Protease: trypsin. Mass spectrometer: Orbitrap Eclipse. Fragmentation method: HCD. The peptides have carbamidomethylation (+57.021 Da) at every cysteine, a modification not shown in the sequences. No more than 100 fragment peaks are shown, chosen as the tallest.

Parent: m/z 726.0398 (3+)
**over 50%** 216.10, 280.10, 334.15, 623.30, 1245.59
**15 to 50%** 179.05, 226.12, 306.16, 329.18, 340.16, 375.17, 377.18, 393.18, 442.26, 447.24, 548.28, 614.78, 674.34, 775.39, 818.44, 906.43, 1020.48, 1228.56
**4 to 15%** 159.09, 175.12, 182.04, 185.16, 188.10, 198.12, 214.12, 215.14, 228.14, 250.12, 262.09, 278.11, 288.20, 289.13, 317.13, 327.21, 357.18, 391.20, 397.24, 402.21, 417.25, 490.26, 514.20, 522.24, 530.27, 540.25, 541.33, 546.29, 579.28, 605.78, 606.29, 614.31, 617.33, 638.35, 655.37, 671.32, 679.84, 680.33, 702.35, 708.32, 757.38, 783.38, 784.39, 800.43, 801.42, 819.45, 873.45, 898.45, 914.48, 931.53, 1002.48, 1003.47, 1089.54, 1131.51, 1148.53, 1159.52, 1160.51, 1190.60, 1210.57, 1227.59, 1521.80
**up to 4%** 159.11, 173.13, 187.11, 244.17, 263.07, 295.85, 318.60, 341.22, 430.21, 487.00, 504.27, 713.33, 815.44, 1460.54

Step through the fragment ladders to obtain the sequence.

The 3+ precursor ion, m/z 726.0398, has neutral mass 2175.098 Da.

The y ladder begins at 19.018 (water plus a proton) and is read from the C-terminus:
y1 175.12: +156.10 = R
y2 288.20: +113.08 = L/I
y3 417.25: +129.05 = E
y4 546.29: +129.04 = E
y5 674.34: +128.05 = Q
y6 775.39: +101.05 = T
y7 906.43: +131.04 = M
y8 1020.48: +114.05 = N
y9 1148.53: +128.05 = Q
y10 1245.59: +97.06 = P
From the end of the y ladder to the whole peptide (MH+): 930.51 = an unresolved gap

Reading the b ions from the N-terminus, with a proton (1.007) as the start:
b2 216.10: +215.09 = a gap that may be N + T, or Q + S (this step gives no order)
b3 329.18: +113.08 = L/I
b4 442.26: +113.08 = L/I
b5 541.33: +99.07 = V
b6 655.37: +114.04 = N
b7 818.44: +163.07 = Y
b8 931.53: +113.09 = L/I

These singly charged ions give only part of the sequence: <gap 215.09>LLVNYLPQNMTQEELR. Leu and Ile weigh the same, so both are written L.

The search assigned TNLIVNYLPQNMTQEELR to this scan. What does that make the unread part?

TN weighs 215.091, for the gap of 215.09.
Whole peptide: calculated 2175.099 Da, measured 2175.098.

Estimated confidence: 0.99
Interpreted peaks: 1245.59 y10, 623.30 y10^2, 216.10 b2, 1020.48 y8, 775.39 y6, 329.18 b3, 226.12 int(PQ), 818.44 b7, 906.43 y7, 674.34 y5, 340.16 int(PQN), 377.18 int(VNY), 614.78 y10-NH3^2, 442.26 b4, 1228.56 y10-NH3, 288.20 y2, 655.37 b6, 801.42 b7-NH3, 214.12 int(VN), 175.12 y1, 1148.53 y9, 1131.51 y9-NH3, 638.35 b6-NH3, 490.26 int(IVNY), 391.20 int(NYL), 546.29 y4, 278.11 int(NY), 541.33 b5, 680.33 y11^2+i, 198.12 int(PQ-CO), 250.12 int(NY-CO), 679.84 y11^2, 800.43 b7-H2O, 417.25 y3, 228.14 int(NL), 931.53 b8, 757.38 y6-H2O, 188.10 a2, 671.32 y11-NH3^2, 341.22 int(NLI)